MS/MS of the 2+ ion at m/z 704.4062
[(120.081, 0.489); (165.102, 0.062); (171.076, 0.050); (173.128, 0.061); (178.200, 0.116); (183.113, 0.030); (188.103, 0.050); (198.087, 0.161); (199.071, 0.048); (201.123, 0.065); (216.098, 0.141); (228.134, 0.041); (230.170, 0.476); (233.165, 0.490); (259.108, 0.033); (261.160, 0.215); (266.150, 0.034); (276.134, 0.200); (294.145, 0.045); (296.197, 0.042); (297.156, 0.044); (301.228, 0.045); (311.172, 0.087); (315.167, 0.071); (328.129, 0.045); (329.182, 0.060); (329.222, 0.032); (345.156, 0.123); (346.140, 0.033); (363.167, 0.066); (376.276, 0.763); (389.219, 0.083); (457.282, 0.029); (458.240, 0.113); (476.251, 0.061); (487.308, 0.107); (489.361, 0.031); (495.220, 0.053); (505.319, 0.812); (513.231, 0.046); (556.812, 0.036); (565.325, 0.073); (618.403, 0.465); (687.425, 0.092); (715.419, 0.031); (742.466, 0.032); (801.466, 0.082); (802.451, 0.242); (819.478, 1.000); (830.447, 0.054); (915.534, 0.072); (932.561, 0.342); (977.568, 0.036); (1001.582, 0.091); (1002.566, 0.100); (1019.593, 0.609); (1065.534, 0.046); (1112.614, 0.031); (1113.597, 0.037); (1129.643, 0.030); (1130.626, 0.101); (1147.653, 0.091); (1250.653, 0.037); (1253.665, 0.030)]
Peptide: LFQSLNSLEK(+229.16)
Match confidence: high
Modifications: a TMT 6/10/11-plex tag on K10
Molecular formula: C61[13C]4H107N14[15N]O19
Mass error: +0.4 ppm
Explained intensity: 88%
Cleavages seen: 7 of 9
What each peak is:
[(120.081, 0.489) = imm F; (165.102, 0.062) = ?; (171.076, 0.050) = ?; (173.128, 0.061) = SL-28 internal; (178.200, 0.116) = ?; (183.113, 0.030) = SL-18 internal; (188.103, 0.050) = QS-28 internal; (198.087, 0.161) = QS-18 internal; (199.071, 0.048) = ?; (201.123, 0.065) = SL internal; (216.098, 0.141) = QS internal; (228.134, 0.041) = LN internal; (230.170, 0.476) = intact tag; (233.165, 0.490) = a(2); (259.108, 0.033) = ?; (261.160, 0.215) = b(2); (266.150, 0.034) = ?; (276.134, 0.200) = FQ internal; (294.145, 0.045) = ?; (296.197, 0.042) = ?; (297.156, 0.044) = SLN-18 internal; (301.228, 0.045) = ?; (311.172, 0.087) = QSL-18 internal; (315.167, 0.071) = SLN internal; (328.129, 0.045) = ?; (329.182, 0.060) = QSL internal; (329.222, 0.032) = ?; (345.156, 0.123) = FQS-18 internal; (346.140, 0.033) = ?; (363.167, 0.066) = FQS internal; (376.276, 0.763) = y(1); (389.219, 0.083) = b(3); (457.282, 0.029) = ?; (458.240, 0.113) = b(4)-18; (476.251, 0.061) = b(4); (487.308, 0.107) = y(2)-18; (489.361, 0.031) = ?; (495.220, 0.053) = ?; (505.319, 0.812) = y(2); (513.231, 0.046) = ?; (556.812, 0.036) = ?; (565.325, 0.073) = y(8)-18(2+); (618.403, 0.465) = y(3); (687.425, 0.092) = y(4)-18; (715.419, 0.031) = ?; (742.466, 0.032) = ?; (801.466, 0.082) = y(5)-18; (802.451, 0.242) = y(5)-17; (819.478, 1.000) = y(5); (830.447, 0.054) = ?; (915.534, 0.072) = y(6)-17; (932.561, 0.342) = y(6); (977.568, 0.036) = ?; (1001.582, 0.091) = y(7)-18; (1002.566, 0.100) = y(7)-17; (1019.593, 0.609) = y(7); (1065.534, 0.046) = ?; (1112.614, 0.031) = ?; (1113.597, 0.037) = ?; (1129.643, 0.030) = y(8)-18; (1130.626, 0.101) = y(8)-17; (1147.653, 0.091) = y(8); (1250.653, 0.037) = ?; (1253.665, 0.030) = ?]

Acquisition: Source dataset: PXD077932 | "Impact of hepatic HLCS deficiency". This sample is of Mus musculus origin. Sample conditions: run type: fraction series; material: liver; genotype: Hlcs floxed; time: 24 h fasted; tmt mix: eGFP-injected control and iCre-injected Hlcs liver knockout; fraction: 7. For digestion, trypsin was used. How were the spectra acquired? On Orbitrap Fusion Lumos, using HCD.